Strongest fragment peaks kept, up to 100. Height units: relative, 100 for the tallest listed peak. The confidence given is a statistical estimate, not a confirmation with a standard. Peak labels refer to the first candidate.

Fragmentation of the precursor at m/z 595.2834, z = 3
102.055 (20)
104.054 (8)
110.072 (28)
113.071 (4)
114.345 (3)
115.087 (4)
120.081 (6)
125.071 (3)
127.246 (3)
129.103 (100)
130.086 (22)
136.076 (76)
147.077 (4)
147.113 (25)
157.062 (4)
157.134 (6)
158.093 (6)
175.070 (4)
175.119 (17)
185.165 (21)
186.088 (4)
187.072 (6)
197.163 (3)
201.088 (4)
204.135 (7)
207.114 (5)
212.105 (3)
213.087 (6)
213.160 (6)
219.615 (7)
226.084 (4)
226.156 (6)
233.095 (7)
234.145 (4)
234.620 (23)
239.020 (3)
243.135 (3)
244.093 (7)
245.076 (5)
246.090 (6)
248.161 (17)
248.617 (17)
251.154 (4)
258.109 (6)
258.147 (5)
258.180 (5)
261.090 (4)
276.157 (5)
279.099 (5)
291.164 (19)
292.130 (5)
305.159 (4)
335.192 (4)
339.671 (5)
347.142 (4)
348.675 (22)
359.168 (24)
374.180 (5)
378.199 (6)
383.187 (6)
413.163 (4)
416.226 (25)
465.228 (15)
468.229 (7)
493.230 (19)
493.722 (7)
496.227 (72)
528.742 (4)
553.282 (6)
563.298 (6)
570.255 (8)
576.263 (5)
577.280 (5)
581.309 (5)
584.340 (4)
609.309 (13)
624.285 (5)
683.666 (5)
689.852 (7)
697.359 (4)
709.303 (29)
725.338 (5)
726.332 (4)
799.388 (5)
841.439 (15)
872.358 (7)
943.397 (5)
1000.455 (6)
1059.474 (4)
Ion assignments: 147.113 [y_1], 204.135 [y_2], 291.164 [y_3], 378.199 [y_4], 465.228 [y_5], 709.303 [y_7], 872.358 [y_8], 943.397 [y_9], 584.340 [b_5], 841.439 [b_8], 129.103 [y_1-H2O], 130.086 [y_1-NH3], 576.263 [y_6-H2O], 258.109 [int(AGE)], 102.055 [immonium E], 136.076 [immonium Y]
Rank 1: KVLENAGEAYDESSSGK 99%
Formula: C74H118N20O31
Calculated mass: 1782.8272 Da
Bond coverage: 9 of 16
From protein: Conidiation-specific protein 6 (con-6, P34762)
Measured neutral mass: 1782.828 Da
Order taken from the database: K1-N5, A6-E8, D11-E12

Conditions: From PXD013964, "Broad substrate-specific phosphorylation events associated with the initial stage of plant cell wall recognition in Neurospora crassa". In terms of species, the sample is from Neurospora crassa. Recorded for this sample: strain: FGSC 2489; genotype: wild type; medium: Vogel's salts, pre-grown on 2% sucrose; treatment: cellobiose; dose: 0.5%; time: 2 minute. Enzyme: trypsin. Instrument for these spectra: Q Exactive.